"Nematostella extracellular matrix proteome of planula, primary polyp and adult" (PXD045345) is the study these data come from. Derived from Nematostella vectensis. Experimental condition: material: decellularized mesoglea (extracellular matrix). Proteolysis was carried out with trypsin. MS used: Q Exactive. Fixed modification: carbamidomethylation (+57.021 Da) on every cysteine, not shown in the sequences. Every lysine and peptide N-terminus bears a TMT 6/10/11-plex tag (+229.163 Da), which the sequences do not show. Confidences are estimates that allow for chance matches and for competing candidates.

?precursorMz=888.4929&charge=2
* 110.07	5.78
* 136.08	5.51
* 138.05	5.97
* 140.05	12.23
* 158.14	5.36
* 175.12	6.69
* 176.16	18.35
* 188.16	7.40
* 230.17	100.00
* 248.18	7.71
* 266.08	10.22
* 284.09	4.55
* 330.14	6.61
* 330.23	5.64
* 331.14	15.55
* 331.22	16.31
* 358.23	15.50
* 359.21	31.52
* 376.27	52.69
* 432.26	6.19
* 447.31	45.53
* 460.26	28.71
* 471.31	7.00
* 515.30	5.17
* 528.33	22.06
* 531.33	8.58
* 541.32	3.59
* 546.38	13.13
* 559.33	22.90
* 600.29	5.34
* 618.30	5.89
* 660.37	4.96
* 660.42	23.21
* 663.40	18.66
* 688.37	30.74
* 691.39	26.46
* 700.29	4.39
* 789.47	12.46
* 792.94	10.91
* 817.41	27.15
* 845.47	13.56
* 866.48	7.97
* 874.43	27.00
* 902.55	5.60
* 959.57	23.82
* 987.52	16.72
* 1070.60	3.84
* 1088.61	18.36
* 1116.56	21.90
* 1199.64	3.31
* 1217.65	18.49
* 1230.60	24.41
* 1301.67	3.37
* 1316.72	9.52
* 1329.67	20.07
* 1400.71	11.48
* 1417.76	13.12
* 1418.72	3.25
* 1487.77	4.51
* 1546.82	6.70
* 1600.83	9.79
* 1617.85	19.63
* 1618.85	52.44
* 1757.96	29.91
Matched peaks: 376.27 -> y1, 447.31 -> y2, 546.38 -> y3, 660.42 -> y4, 789.47 -> y5, 902.55 -> y6, 959.57 -> y7, 1088.61 -> y8, 1217.65 -> y9, 1316.72 -> y10, 1417.76 -> y11, 359.21 -> b1, 460.26 -> b2, 559.33 -> b3, 688.37 -> b4, 817.41 -> b5, 874.43 -> b6, 987.52 -> b7, 1116.56 -> b8, 1230.60 -> b9, 1329.67 -> b10, 1400.71 -> b11, 1070.60 -> y8-H2O, 1199.64 -> y9-H2O, 541.32 -> b3-H2O, 331.22 -> a1, 432.26 -> a2, 531.33 -> a3, 660.37 -> a4, 1301.67 -> a10, 230.17 -> whole tag
Call: ETVEEGLENVAK - 99%
Elemental formula: C71[13C]8H132N16[15N]2O27; Monoisotopic mass: 1774.9718 Da; Matched intensity: 63%; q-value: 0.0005; Protein's organism: Nematostella vectensis; Observed mass: 1774.971 Da